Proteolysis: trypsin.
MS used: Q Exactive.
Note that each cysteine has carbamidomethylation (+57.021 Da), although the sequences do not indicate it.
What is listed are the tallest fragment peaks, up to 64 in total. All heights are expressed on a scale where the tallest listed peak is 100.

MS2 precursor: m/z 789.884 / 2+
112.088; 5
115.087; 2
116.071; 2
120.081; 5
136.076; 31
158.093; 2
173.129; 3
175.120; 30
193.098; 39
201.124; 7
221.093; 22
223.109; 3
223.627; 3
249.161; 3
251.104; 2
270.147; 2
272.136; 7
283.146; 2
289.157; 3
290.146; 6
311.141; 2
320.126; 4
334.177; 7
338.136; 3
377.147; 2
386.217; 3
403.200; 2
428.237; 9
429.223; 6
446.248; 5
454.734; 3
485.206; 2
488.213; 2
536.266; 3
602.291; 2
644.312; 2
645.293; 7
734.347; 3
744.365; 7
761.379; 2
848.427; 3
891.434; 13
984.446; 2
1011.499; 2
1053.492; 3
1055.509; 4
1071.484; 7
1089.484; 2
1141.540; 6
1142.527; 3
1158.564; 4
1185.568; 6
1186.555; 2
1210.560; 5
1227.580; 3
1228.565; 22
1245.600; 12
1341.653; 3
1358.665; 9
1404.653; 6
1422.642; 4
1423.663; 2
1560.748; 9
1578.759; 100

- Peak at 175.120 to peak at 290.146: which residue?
  The distance between the peaks is 115.026, which fits the residue mass of aspartate (D), 115.027.

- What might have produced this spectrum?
  GYISSYFVTDRDR (confidence 0.99)

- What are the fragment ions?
  immonium R-NH3: 112.088
immonium F: 120.081
immonium Y: 136.076
y1-NH3: 158.093
internal IS-CO: 173.129
y1: 175.120
a2: 193.098
internal IS: 201.124
b2: 221.093
internal SY-CO: 223.109
internal SY: 251.104
y2-H2O: 272.136
internal YF-CO: 283.146
y2: 290.146
internal YF: 311.141
internal SSY-H2O: 320.126
b3: 334.177
internal SSY: 338.136
b4-H2O: 403.200
y3-H2O: 428.237
y3-NH3: 429.223
y3: 446.248
y7^2: 454.734
internal SSYF: 485.206
internal TDRD: 488.213
y8^2: 536.266
y5-H2O: 644.312
y5-NH3: 645.293
y6-NH3: 744.365
y7-NH3: 891.434
y9-NH3: 1141.540
y9: 1158.564
y10-H2O: 1227.580
y10-NH3: 1228.565
y10: 1245.600
y11-NH3: 1341.653
y11: 1358.665
b12: 1404.653
p: 1578.759

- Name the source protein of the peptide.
  Chaperonin GroEL (groL, A0A0B7GQ81, Treponema phagedenis), residues 197 to 209 (other genes whose proteins hold it: 2).